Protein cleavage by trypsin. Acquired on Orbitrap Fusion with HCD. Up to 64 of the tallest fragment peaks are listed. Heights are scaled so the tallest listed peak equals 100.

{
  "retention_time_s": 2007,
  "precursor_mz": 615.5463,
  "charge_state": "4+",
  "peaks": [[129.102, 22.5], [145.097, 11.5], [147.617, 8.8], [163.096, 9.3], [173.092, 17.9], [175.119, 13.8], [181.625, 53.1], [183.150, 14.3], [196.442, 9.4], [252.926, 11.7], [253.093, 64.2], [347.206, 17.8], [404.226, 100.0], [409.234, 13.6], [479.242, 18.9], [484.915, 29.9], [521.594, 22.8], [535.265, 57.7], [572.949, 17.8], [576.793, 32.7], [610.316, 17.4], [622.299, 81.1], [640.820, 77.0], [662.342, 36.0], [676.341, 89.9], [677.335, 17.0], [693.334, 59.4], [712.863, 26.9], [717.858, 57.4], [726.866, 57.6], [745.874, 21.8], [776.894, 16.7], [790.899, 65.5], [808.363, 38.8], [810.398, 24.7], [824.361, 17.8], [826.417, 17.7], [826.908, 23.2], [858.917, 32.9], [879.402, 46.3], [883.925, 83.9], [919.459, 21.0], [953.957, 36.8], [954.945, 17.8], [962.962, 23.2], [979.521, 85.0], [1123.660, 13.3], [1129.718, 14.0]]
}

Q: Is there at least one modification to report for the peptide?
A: Modifications to report: none.

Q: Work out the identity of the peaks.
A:
175.119 → y1
347.206 → y3
404.226 → y4
535.265 → y5
622.299 → y6
693.334 → y7
808.363 → y8
879.402 → y9
576.793 → b10++
640.820 → b11++
676.341 → b12++
726.866 → b13++
484.915 → b13+++
790.899 → b14++
826.417 → b15++
883.925 → b16++
919.459 → b17++
962.962 → b18++
717.858 → b13-H2O++
953.957 → b18-H2O++
145.097 → int. AT-CO
173.092 → int. AT

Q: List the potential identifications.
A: RQEEGEGRPLQATQADASMGATR (0.99)

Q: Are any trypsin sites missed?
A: 1, located after R1.

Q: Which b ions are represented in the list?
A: b10, b11, b12, b13, b14, b15, b16, b17 and b18.

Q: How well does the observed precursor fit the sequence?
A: The error is -2.4 ppm relative to the theoretical m/z of 615.5478.

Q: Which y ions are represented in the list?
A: y1, y3, y4, y5, y6, y7, y8 and y9.